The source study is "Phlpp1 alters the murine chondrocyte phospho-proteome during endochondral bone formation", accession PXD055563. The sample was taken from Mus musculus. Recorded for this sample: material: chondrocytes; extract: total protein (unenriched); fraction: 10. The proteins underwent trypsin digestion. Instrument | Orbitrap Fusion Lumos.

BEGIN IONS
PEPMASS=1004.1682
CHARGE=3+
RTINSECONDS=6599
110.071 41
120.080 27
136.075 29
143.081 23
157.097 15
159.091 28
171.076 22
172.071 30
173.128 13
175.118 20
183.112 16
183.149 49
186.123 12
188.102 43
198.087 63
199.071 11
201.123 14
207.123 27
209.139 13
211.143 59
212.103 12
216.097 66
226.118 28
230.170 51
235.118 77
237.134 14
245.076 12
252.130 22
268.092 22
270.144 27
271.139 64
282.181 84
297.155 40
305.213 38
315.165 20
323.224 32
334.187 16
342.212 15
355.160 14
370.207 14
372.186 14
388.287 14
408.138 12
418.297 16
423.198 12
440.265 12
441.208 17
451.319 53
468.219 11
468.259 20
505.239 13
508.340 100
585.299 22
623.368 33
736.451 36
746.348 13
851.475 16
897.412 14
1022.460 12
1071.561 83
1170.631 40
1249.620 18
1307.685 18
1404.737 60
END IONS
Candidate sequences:
1. NTVGNVPLAWYDEFPHVGYDLDGK(tmtpro) (99%)
Mods: a TMTpro tag on K24
Chemical formula: C133[13C]7H201N31[15N]2O41
Matched intensity: 78%
Cleavages seen: 13 of 23
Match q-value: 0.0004
Protein's organism: Mus musculus
Order not fixed by the main ion series: N1-T2, N5-V6, P7-F14, G18-Y19
Marked peaks: y1 at 451.319, y2 at 508.340, y3 at 623.368, y4 at 736.451, y5 at 851.475, y7 at 1071.561, y8 at 1170.631, y9 at 1307.685, y10 at 1404.737, b2 at 216.097, b3 at 315.165, b4 at 372.186, b6 at 585.299, b2-H2O at 198.087, b2-NH3 at 199.071, b3-H2O at 297.155, b4-NH3 at 355.160, b5-H2O at 468.219, a2 at 188.102, int(VG) at 157.097, int(GN) at 172.071, int(TV-CO) at 173.128, int(TV-H2O) at 183.112, int(PL-CO) at 183.149, int(TV) at 201.123, int(PH-CO) at 207.123, int(HV-CO) at 209.139, int(PL) at 211.143, int(PH) at 235.118, int(HV) at 237.134, int(DE) at 245.076, int(VGN) at 271.139, int(PLA) at 282.181, int(PHV) at 334.187, int(VGNV) at 370.207, int(YDE) at 408.138, int(PLAW) at 468.259, int(PLAWYD) at 746.348, Imm-H at 110.071, Imm-F at 120.080, Imm-Y at 136.075, Imm-W at 159.091, tag ion at 305.213